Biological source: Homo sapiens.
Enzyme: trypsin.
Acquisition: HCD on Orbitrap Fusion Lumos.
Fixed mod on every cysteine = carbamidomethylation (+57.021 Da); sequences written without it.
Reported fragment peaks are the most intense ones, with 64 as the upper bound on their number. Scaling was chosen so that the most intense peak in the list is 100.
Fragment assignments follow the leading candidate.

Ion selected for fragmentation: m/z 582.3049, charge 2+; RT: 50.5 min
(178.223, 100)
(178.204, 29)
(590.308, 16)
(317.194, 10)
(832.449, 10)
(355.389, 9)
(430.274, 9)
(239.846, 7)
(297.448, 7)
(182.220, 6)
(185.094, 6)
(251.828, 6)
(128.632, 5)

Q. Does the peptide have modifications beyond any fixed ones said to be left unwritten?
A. Yes, specifically a diglycine remnant of ubiquitin on K4.

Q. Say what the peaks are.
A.
- 317.19: y3
- 430.27: y4
- 590.31: y5
- 832.45: y6

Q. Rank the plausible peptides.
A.
1) MSLK(+114.04)CLAAR | near certain

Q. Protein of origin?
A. Protein fem-1 homolog B (FEM1B, Q9UK73), residues 595 to 603.

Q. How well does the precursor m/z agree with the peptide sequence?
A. The calculated m/z is 582.3048, so the error is +0.1 ppm.